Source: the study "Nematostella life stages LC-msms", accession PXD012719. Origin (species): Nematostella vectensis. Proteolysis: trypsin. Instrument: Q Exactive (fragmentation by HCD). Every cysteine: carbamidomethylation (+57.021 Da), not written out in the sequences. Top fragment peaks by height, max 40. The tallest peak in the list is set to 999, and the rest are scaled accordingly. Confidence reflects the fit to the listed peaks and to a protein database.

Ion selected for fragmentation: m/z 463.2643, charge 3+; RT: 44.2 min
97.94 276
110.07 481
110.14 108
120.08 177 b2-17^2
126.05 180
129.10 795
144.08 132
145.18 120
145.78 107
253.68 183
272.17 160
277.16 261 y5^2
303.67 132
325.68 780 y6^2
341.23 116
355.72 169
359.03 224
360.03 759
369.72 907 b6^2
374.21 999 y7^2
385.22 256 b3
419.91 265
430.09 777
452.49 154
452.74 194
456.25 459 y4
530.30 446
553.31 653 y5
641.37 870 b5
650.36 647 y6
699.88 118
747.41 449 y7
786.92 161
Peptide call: RVEQKPPPPPSR [90%]
Mods: none
Molecular formula: C61H102N20O17
Monoisotopic mass: 1386.7732 Da
Precursor mass error: -1.5 ppm
Matched intensity: 52%
Organism: Nematostella vectensis
Precursor neutral mass: 1386.771 Da